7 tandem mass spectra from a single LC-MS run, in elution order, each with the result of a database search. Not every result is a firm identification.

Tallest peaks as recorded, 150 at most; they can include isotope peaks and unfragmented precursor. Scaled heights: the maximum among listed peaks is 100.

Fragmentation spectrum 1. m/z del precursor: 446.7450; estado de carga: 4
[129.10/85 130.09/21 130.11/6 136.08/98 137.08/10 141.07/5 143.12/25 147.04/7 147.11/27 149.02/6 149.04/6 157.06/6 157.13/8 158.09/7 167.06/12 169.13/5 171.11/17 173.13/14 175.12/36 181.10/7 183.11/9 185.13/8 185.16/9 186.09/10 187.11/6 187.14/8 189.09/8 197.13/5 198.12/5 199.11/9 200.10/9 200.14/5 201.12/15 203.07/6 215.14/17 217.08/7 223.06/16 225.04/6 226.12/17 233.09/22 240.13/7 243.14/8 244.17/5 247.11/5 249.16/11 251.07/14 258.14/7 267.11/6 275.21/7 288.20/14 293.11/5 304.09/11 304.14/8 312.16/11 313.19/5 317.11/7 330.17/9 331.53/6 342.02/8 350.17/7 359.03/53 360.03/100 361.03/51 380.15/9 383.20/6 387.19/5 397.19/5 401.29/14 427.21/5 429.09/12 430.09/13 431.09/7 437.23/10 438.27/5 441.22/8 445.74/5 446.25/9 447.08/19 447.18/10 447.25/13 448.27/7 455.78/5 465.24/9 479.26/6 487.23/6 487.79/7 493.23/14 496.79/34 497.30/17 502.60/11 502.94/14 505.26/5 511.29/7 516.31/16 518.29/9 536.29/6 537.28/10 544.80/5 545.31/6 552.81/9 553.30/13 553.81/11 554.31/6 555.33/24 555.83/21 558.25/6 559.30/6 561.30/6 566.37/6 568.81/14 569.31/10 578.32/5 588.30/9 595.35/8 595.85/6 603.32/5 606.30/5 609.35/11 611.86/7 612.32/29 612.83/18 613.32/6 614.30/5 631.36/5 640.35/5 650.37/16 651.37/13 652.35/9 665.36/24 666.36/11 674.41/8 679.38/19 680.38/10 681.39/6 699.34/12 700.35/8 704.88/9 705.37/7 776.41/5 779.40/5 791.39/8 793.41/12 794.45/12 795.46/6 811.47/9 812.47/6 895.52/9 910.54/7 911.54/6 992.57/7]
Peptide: LSEYLANPTLDKYKK picked at isotope +1 (90%); LSEYLAN[Deamidated]PTLDKYKK (5%)
Either deamidation, or the instrument picked a heavier isotope.
Molecular formula: C82H131N19O25
Fragment annotation, taking the likeliest candidate: 129.10 [y1-H2O], 130.09 [y1-NH3], 130.11 [y1-H2O M+1], 136.08 [Imm-Y], 137.08 [Imm-Y M+1], 147.11 [y1], 173.13 [a2], 183.11 [b2-H2O], 201.12 [b2], 275.21 [y2], 312.16 [b3-H2O], 330.17 [b3], 331.53 [y8^3], 380.15 [int SEY], 438.27 [y3], 487.79 [y8-H2O^2], 493.23 [b4], 496.79 [y8^2], 497.30 [y8^2 M+1], 544.80 [y9-H2O^2], 545.31 [y9-NH3^2], 566.37 [y4], 578.32 [a5], 588.30 [b5-H2O], 606.30 [b5], 791.39 [b7], 895.52 [y7], 992.57 [y8]

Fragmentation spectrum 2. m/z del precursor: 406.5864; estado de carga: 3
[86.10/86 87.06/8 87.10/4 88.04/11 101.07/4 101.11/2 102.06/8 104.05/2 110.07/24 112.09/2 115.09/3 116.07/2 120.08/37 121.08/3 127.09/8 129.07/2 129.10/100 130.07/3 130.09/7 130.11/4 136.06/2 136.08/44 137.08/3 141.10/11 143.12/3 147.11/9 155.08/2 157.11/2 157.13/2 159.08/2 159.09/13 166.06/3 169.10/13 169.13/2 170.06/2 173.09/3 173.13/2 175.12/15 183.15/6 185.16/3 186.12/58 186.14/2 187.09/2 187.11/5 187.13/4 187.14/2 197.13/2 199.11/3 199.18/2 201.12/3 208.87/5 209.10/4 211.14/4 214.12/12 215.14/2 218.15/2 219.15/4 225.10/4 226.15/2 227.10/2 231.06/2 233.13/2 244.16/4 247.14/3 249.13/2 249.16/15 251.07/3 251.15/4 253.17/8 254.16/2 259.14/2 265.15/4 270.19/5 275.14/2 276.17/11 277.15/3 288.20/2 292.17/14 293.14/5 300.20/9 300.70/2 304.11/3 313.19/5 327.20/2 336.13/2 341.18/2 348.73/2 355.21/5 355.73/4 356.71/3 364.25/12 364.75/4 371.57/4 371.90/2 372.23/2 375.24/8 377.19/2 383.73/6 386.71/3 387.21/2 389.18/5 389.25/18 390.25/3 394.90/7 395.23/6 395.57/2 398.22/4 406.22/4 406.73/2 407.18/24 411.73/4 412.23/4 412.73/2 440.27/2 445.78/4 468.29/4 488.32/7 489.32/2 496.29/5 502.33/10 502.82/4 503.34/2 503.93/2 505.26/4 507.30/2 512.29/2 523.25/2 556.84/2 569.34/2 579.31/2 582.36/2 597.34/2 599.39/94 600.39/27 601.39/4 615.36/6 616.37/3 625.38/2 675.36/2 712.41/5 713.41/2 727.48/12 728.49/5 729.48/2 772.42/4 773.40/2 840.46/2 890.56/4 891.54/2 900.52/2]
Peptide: NVLYKPIITR picked at isotope +1 (99%)
Molecular formula: C57H97N15O14
Fragment annotation: 86.10 [Imm-L/I], 87.06 [a1], 87.10 [Imm-L/I M+1], 101.11 [Imm-K], 112.09 [Imm-R-NH3], 136.08 [Imm-Y], 137.08 [Imm-Y M+1], 157.11 [y1-H2O], 175.12 [y1], 183.15 [int PI-CO], 186.12 [a2], 187.14 [int IT-CO], 197.13 [int IT-H2O], 211.14 [int PI], 214.12 [b2], 215.14 [int IT], 226.15 [int KP], 249.16 [int LY-CO], 259.14 [y2-NH3], 276.17 [y2], 277.15 [int LY], 292.17 [int YK], 300.20 [y5^2], 300.70 [y5^2 M+1], 327.20 [b3], 355.73 [y6-NH3^2], 364.25 [y6^2], 364.75 [y6^2 M+1], 372.23 [y3-NH3], 389.25 [y3], 390.25 [y3 M+1], 445.78 [y7^2], 582.36 [y5-NH3], 599.39 [y5], 600.39 [y5 M+1], 727.48 [y6], 728.49 [y6 M+1], 890.56 [y7]

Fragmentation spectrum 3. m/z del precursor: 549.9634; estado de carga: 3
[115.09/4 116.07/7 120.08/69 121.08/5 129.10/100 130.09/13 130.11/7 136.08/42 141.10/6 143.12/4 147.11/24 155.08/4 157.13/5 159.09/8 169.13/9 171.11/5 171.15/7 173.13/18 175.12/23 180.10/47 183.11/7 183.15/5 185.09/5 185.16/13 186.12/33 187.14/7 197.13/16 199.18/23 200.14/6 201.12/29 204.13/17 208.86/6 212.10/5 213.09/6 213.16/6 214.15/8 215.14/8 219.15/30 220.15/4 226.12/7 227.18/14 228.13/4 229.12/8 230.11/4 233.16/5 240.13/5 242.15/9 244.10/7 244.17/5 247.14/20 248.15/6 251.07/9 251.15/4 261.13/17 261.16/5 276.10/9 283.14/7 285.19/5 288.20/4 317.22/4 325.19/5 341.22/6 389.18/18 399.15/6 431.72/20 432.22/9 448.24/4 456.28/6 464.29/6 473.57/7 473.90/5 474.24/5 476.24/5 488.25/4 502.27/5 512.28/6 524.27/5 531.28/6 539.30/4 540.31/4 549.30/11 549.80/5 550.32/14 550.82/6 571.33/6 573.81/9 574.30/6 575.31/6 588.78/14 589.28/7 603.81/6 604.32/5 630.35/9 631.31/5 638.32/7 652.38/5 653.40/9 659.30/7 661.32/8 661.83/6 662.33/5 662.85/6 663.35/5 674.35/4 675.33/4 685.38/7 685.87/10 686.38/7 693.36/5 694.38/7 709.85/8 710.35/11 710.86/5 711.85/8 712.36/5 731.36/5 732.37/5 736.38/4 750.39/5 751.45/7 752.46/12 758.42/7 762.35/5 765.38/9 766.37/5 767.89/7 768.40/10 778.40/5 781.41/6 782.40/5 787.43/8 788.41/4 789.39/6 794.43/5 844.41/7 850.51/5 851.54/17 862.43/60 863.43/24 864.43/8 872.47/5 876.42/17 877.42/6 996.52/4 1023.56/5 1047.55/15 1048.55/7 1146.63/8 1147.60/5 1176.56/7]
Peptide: unassigned

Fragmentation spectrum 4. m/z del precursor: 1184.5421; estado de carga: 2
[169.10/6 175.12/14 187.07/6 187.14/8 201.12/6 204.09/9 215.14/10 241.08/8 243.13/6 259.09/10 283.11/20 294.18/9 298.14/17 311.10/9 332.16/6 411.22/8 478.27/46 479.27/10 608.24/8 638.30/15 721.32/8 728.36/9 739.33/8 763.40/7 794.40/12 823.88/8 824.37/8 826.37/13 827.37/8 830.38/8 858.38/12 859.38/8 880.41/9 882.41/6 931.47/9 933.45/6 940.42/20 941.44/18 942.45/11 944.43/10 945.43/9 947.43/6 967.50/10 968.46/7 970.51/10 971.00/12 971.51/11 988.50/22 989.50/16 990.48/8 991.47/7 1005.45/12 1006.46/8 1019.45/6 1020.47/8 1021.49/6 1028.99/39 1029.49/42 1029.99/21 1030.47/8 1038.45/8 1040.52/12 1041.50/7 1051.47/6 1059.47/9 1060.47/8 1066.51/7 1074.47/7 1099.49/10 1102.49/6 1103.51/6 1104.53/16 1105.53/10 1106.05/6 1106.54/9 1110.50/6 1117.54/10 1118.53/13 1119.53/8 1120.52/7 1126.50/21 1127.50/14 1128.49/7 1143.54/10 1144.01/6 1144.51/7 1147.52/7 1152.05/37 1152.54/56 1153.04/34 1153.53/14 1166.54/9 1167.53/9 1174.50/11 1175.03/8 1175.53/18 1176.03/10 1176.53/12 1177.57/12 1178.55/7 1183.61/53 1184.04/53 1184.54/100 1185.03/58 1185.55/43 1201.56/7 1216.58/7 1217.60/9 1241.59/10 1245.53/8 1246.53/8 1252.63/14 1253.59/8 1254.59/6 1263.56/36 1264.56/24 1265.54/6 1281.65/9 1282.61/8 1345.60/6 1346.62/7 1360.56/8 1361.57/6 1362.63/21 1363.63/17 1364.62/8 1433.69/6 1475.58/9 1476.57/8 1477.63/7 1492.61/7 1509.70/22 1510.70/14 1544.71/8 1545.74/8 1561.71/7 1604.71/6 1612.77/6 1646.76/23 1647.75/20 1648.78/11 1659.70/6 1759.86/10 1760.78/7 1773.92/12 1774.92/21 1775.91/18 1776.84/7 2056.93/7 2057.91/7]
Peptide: M[Oxidation]YPAELHFVHWNSTC[Carbamidomethyl]PSFK picked at isotope +1 (99%)
Molecular formula: C109H151N27O29S2
Fragment annotation: 283.11 [a2], 294.18 [y2], 298.14 [int PAE], 311.10 [b2], 332.16 [int YPA], 411.22 [int PAEL], 478.27 [y4], 608.24 [b5], 638.30 [y5], 721.32 [b6], 739.33 [y6], 823.88 [y13^2], 826.37 [y7], 827.37 [y7 M+1], 830.38 [a7], 858.38 [b7], 859.38 [b7 M+1], 880.41 [y14^2], 940.42 [y8], 1005.45 [b8], 1006.46 [b8 M+1], 1020.47 [y17-NH3^2], 1028.99 [y17^2], 1029.49 [y17^2 M+1], 1029.99 [y17^2 M+2], 1040.52 [b9-CH4SO], 1102.49 [b18-NH3^2], 1104.53 [b9], 1105.53 [b9 M+1], 1106.54 [b9 M+2], 1126.50 [y9], 1127.50 [y9 M+1], 1175.03 [precursor-H2O^2], 1175.53 [precursor-NH3^2], 1176.03 [precursor-NH3^2 M+1], 1176.53 [precursor-NH3^2 M+2], 1184.04 [precursor^2], 1184.54 [precursor^2 M+1], 1241.59 [b10], 1245.53 [y10-H2O], 1246.53 [y10-NH3], 1263.56 [y10], 1264.56 [y10 M+1], 1345.60 [y11-NH3], 1346.62 [y11-NH3 M+1], 1362.63 [y11], 1363.63 [y11 M+1], 1509.70 [y12], 1510.70 [y12 M+1], 1646.76 [y13], 1759.86 [y14]

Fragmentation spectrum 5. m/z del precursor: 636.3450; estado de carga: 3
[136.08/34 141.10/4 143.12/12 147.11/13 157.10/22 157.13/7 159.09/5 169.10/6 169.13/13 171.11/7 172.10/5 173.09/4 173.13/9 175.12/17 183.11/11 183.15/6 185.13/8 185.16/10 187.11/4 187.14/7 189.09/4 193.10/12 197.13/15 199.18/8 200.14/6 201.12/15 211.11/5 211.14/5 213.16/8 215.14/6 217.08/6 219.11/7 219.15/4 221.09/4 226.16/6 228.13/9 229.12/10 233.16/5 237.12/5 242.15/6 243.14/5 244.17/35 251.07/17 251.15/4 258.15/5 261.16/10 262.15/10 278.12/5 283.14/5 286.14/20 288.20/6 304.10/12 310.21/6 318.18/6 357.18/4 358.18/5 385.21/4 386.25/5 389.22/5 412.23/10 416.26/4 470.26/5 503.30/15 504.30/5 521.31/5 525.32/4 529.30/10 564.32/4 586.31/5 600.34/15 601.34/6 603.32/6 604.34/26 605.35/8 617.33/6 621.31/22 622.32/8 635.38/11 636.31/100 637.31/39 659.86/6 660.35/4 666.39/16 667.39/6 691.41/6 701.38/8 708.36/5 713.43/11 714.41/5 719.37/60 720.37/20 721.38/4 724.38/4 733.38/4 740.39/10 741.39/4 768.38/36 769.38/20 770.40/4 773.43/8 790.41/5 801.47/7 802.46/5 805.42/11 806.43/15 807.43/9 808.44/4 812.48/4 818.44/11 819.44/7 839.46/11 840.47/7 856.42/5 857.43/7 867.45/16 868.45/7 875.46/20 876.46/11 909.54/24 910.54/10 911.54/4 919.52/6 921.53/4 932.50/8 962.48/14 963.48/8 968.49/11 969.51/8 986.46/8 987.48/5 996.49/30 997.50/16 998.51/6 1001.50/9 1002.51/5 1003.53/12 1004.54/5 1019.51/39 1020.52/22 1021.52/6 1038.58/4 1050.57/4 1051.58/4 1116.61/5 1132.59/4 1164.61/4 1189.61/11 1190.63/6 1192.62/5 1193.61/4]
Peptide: GVEVFALGIGSGVDTSQLR picked at isotope +2 (99%)
Molecular formula: C83H137N23O28
Fragment annotation: 157.10 [b2], 175.12 [y1], 228.13 [int GIG], 242.15 [int ALG], 258.15 [a3], 286.14 [b3], 288.20 [y2], 318.18 [int VFA], 385.21 [b4], 389.22 [int FALG], 416.26 [y3], 503.30 [y4], 504.30 [y4 M+1], 586.31 [y12-H2O^2], 603.32 [b6], 604.34 [y5], 605.35 [y5 M+1], 719.37 [y6], 720.37 [y6 M+1], 721.38 [y6 M+2], 773.43 [b8], 818.44 [y7], 819.44 [y7 M+1], 857.43 [y8-H2O], 875.46 [y8], 876.46 [y8 M+1], 962.48 [y9], 963.48 [y9 M+1], 1001.50 [y10-H2O], 1002.51 [y10-H2O M+1], 1019.51 [y10], 1020.52 [y10 M+1], 1021.52 [y10 M+2], 1132.59 [y11], 1189.61 [y12]

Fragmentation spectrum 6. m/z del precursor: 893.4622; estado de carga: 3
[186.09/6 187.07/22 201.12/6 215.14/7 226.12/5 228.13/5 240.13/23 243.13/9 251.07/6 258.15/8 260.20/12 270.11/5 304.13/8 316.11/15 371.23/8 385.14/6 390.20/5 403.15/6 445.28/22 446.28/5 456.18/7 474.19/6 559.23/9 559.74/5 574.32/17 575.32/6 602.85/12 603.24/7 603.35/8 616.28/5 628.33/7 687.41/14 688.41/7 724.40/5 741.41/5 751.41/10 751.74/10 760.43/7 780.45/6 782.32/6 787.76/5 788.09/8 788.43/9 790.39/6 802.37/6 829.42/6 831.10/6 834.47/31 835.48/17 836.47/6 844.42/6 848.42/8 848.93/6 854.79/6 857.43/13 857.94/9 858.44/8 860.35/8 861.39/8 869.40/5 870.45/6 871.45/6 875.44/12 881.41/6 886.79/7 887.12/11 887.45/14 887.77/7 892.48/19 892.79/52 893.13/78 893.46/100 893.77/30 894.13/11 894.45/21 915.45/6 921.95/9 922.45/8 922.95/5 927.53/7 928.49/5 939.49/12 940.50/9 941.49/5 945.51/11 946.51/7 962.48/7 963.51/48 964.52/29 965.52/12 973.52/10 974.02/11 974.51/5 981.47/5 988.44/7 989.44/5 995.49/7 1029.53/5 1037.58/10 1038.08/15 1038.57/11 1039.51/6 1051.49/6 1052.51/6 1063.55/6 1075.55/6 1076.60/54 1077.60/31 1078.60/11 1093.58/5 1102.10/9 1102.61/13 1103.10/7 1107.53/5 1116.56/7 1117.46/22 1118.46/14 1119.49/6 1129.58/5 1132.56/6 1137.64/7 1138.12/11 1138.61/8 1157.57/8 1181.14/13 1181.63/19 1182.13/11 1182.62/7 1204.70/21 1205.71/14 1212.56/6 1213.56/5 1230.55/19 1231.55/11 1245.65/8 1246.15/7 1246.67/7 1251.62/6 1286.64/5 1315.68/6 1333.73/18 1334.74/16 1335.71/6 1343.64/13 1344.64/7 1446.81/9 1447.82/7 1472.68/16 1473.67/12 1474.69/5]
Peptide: DAESAEKEQELLEKLEFLEGQLK picked at isotope +2 (99%)
Molecular formula: C117H190N28O43
Fragment annotation: 186.09 [int GQ], 187.07 [b2], 215.14 [int EL-CO], 240.13 [int EK-H2O], 243.13 [int EL], 258.15 [int EK], 260.20 [y2], 316.11 [b3], 371.23 [y3-NH3], 385.14 [b4-H2O], 390.20 [int LEF], 403.15 [b4], 445.28 [y4], 446.28 [y4 M+1], 456.18 [b5-H2O], 474.19 [b5], 559.23 [b10^2], 574.32 [y5], 602.85 [y10^2], 603.24 [b6], 687.41 [y6], 688.41 [y6 M+1], 780.45 [y13^2], 787.76 [y20^3], 788.09 [y20^3 M+1], 788.43 [y20^3 M+2], 834.47 [y7], 835.48 [y7 M+1], 836.47 [y14-NH3^2], 848.42 [b15-H2O^2], 848.93 [b15-H2O^2 M+1], 857.43 [b15^2], 857.94 [b15^2 M+1], 858.44 [b15^2 M+2], 860.35 [b8], 886.79 [precursor-H2O^3], 887.12 [precursor-H2O^3 M+1], 892.79 [precursor^3], 893.13 [precursor^3 M+1], 893.46 [precursor^3 M+2], 921.95 [b16^2], 922.45 [b16^2 M+1], 922.95 [b16^2 M+2], 945.51 [y8-H2O], 946.51 [y8-H2O M+1], 963.51 [y8], 964.52 [y8 M+1], 965.52 [y8 M+2], 973.52 [y16^2], 974.02 [y16^2 M+1], 995.49 [b17^2], 1037.58 [y17^2], 1038.08 [y17^2 M+1], 1076.60 [y9], 1077.60 [y9 M+1], 1078.60 [y9 M+2], 1093.58 [y18-NH3^2], 1102.10 [y18^2], 1102.61 [y18^2 M+1], 1103.10 [y18^2 M+2], 1107.53 [b19-H2O^2], 1116.56 [b19^2], 1117.46 [b10], 1118.46 [b10 M+1], 1137.64 [y19^2], 1181.14 [y20^2], 1204.70 [y10], 1205.71 [y10 M+1], 1212.56 [b11-H2O], 1213.56 [b11-H2O M+1], 1230.55 [b11], 1231.55 [b11 M+1], 1245.65 [y21^2], 1246.15 [y21^2 M+1], 1333.73 [y11], 1334.74 [y11 M+1], 1343.64 [b12], 1344.64 [b12 M+1], 1446.81 [y12], 1447.82 [y12 M+1], 1472.68 [b13], 1473.67 [b13 M+1]

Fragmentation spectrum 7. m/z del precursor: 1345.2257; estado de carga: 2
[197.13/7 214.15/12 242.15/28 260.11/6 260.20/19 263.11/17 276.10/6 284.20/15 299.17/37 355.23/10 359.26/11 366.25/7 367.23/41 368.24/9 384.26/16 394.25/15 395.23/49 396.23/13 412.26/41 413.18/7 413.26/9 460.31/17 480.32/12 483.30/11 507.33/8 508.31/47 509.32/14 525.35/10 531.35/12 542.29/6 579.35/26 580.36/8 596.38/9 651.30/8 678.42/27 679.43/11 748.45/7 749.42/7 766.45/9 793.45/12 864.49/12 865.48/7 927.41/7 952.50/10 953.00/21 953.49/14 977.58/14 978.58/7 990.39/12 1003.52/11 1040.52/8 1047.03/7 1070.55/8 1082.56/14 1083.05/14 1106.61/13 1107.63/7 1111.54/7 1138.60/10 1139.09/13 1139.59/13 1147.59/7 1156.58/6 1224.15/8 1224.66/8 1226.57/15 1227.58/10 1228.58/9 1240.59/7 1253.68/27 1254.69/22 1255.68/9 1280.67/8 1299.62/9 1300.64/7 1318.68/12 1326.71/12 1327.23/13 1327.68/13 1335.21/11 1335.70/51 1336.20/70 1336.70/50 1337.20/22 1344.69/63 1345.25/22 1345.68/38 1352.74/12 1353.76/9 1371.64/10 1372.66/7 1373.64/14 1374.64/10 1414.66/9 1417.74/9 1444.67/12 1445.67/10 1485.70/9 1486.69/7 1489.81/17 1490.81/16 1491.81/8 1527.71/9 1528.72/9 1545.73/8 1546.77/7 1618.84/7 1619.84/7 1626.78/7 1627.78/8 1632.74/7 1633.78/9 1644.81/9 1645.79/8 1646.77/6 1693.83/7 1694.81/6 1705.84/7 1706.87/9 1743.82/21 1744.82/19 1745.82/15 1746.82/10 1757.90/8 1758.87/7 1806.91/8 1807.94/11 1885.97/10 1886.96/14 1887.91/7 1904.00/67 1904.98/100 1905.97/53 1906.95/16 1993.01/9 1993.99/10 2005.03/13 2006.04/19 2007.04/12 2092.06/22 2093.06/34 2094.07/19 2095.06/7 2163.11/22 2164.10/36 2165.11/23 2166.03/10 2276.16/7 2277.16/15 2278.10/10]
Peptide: QLGIIASTPTSEHVFELADFATVLK picked at isotope +2 (99%)
Molecular formula: C123H195N29O38
Fragment annotation: 214.15 [a2], 242.15 [b2], 260.20 [y2], 263.11 [int DF], 284.20 [int LGI], 299.17 [b3], 355.23 [int GIIA], 359.26 [y3], 384.26 [a4], 394.25 [b4-H2O], 395.23 [b4-NH3], 396.23 [b4-NH3 M+1], 412.26 [b4], 413.26 [b4 M+1], 460.31 [y4], 507.33 [b5-H2O], 508.31 [b5-NH3], 509.32 [b5-NH3 M+1], 525.35 [b5], 531.35 [y5], 579.35 [b6-NH3], 580.36 [b6-NH3 M+1], 596.38 [b6], 678.42 [y6], 766.45 [b8-H2O], 793.45 [y7], 864.49 [y8], 952.50 [y17^2], 977.58 [y9], 978.58 [y9 M+1], 1070.55 [b20-NH3^2], 1106.61 [y10], 1138.60 [y21^2], 1139.09 [y21^2 M+1], 1139.59 [y21^2 M+2], 1156.58 [b22-NH3^2], 1253.68 [y11], 1254.69 [y11 M+1], 1318.68 [b13-NH3], 1335.21 [precursor-H2O^2], 1335.70 [b13], 1336.70 [b13 M+1], 1352.74 [y12], 1417.74 [b14-NH3], 1489.81 [y13], 1490.81 [y13 M+1], 1491.81 [y13 M+2], 1618.84 [y14], 1619.84 [y14 M+1], 1693.83 [b16-NH3], 1806.91 [y16], 1885.97 [y17-H2O], 1886.96 [y17-NH3], 1904.00 [y17], 1993.01 [b19-NH3], 2005.03 [y18], 2006.04 [y18 M+1], 2007.04 [y18 M+2], 2092.06 [y19], 2093.06 [y19 M+1], 2094.07 [y19 M+2], 2095.06 [y19 M+3], 2163.11 [y20], 2164.10 [y20 M+1], 2165.11 [y20 M+2], 2276.16 [y21], 2277.16 [y21 M+1]

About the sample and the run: Organism of origin: Pocillopora acuta. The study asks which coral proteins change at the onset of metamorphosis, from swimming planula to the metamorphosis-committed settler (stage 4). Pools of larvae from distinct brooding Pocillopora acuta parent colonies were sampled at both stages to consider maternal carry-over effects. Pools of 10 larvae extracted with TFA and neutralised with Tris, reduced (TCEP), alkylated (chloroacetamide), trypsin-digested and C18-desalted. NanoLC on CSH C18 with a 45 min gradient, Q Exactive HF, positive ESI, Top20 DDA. Experimental condition: material: whole larvae (pool of 10); time: planula larva. The peptides come from proteins digested with trypsin. The instrument was Q Exactive HF, and the fragmentation method was HCD.